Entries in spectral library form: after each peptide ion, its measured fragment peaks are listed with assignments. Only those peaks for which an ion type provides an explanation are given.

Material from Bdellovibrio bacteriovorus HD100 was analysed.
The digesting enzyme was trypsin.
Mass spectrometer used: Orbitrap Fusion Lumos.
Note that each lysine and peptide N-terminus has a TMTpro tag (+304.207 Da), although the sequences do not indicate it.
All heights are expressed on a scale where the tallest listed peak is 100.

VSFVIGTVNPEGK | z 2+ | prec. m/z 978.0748
376.288		29 = a1,
404.283		36 = b1,
451.320		20 = y1,
508.343		34 = y2,
638.381		42 = b3,
734.434		100 = y4,
737.451		67 = b4,
848.480		41 = y5,
850.535		67 = b5,
1105.613		55 = y8,
1107.671		21 = b8,
1221.710		20 = b9
Match confidence: secure

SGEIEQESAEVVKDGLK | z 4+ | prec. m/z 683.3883
240.098		19 = int EQ-H2O,
258.108		25 = int EQ,
288.118		7 = int ESA,
305.213		10 = whole tag,
327.128		8 = int QES-H2O,
345.139		7 = int QES,
392.246		11 = b1,
449.265		7 = b2,
451.319		67 = y1,
564.407		8 = y2,
578.310		86 = b3,
584.879		51 = y5++,
621.423		38 = y3,
634.414		75 = y6++,
663.395		13 = a4,
691.393		100 = b4,
736.454		25 = y4,
739.468		7 = y8-H2O++,
748.471		31 = y8++,
783.982		12 = y9++,
820.435		67 = b5,
827.501		27 = y10++,
892.026		8 = y11++,
892.528		10 = y11++ iso1,
948.497		16 = b6,
1077.538		14 = b7,
1146.549		10 = b8-H2O
Match confidence: secure